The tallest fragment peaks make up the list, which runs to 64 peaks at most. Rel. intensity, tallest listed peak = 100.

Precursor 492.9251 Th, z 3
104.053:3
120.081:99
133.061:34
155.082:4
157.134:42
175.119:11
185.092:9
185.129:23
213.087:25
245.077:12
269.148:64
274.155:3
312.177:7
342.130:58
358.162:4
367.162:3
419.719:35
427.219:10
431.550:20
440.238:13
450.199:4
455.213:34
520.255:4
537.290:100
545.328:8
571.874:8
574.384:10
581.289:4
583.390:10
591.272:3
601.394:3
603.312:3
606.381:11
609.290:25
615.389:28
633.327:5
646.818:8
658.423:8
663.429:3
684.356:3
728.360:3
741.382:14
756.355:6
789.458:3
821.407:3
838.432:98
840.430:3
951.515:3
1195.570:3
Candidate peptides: {"LAPDELPGFPQHR": "99%"}
PTMs: none; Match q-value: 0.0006; From protein: Spectrin alpha chain, erythrocytic 1 (Spta1, P08032); Protein positions: 1032-1044; Order not shown by the fragments: L1-A2, D4-E5
Labelled peaks:
175.119  y(1)+
312.177  y(2)+
440.238  y(3)+
537.290  y(4)+
269.148  y(4)++
684.356  y(5)+
741.382  y(6)+
838.432  y(7)+
419.719  y(7)++
951.515  y(8)+
1195.570  y(10)+
646.818  y(11)++
431.550  y(11)+++
185.129  b(2)+
520.255  y(4)-NH3+
821.407  y(7)-NH3+
157.134  a(2)+
155.082  internal PG
185.092  internal PD-CO
213.087  internal PD
245.077  internal DE
342.130  internal PDE
358.162  internal DEL
455.213  internal PDEL
609.290  internal PDELPG
120.081  immonium F

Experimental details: Origin (species): Mus musculus. Sample conditions: material: brain. Protease for the digest: trypsin. Data acquired on Q Exactive.